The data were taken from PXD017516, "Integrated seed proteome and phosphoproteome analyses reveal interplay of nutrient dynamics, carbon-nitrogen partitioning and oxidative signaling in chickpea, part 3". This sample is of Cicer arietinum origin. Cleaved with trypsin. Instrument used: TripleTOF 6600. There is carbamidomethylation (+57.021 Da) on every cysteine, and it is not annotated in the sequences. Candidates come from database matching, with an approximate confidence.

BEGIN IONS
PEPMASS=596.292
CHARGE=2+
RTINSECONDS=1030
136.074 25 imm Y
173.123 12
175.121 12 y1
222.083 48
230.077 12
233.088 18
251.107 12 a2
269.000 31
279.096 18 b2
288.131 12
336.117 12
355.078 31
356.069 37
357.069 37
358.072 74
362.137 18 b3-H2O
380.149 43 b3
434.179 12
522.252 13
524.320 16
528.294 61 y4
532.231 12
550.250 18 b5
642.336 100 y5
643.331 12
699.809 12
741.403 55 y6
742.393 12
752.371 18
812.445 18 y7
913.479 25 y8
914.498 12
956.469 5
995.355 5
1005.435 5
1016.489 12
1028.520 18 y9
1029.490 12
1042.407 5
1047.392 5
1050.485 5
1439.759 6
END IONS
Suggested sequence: YDTAVNPQQR
How sure: secure, 99%
Mods: none; Molecular formula: C50H78N16O18; Theoretical neutral mass: 1190.5680 Da; Intensity explained: 46%; Bonds covered: 7 of 9; Species: Cicer arietinum; Measured neutral mass: 1190.569 Da; Order not fixed by the main ion series: P7-Q9